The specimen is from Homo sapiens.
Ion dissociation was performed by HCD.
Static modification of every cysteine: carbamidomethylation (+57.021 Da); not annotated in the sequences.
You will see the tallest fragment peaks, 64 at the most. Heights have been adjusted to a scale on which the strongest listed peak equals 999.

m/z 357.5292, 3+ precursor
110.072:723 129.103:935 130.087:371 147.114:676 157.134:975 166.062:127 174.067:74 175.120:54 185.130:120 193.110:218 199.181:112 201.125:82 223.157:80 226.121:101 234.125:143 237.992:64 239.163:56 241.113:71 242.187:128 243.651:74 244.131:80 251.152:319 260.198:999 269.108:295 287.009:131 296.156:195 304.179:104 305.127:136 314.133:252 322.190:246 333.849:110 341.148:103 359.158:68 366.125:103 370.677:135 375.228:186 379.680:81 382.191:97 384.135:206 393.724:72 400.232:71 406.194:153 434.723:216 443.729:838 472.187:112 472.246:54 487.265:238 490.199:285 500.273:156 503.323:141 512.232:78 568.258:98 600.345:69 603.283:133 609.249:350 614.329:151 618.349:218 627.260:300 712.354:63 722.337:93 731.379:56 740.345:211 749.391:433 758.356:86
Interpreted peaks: {"imm H": 110.072, "y(1)-H2O": 129.103, "y(1)-NH3": 130.087, "y(1)": 147.114, "a(2)": 157.134, "b(2)": 185.130, "internal LH-CO": 223.157, "internal HM-CO": 241.113, "y(2)-H2O": 242.187, "y(4)-NH3^2": 243.651, "internal DK": 244.131, "internal LH": 251.152, "y(2)": 260.198, "internal HM": 269.108, "y(7)^3": 296.156, "b(3)-H2O": 304.179, "b(3)": 322.190, "y(8)^3": 333.849, "internal DKD": 359.158, "y(3)": 375.228, "internal LHM": 382.191, "internal HMD": 384.135, "b(7)^2": 406.194, "y(7)-H2O^2": 434.723, "y(7)^2": 443.729, "internal DKDL": 472.246, "internal MDKD": 490.199, "y(8)^2": 500.273, "y(4)": 503.323, "internal HMDK": 512.232, "b(5)": 568.258, "y(5)-H2O": 600.345, "y(5)": 618.349, "y(6)-H2O": 731.379, "y(6)": 749.391}
Hits:
1. ALHMDKDLK - very high, 99%
Modified residues: none
Formula: C46H79N13O14S
Monoisotopic mass: 1069.5590 Da
Share of listed intensity explained: 72%
Bond coverage: 8 of 8
Protein: Mitofusin-1 (MFN1, Q8IWA4)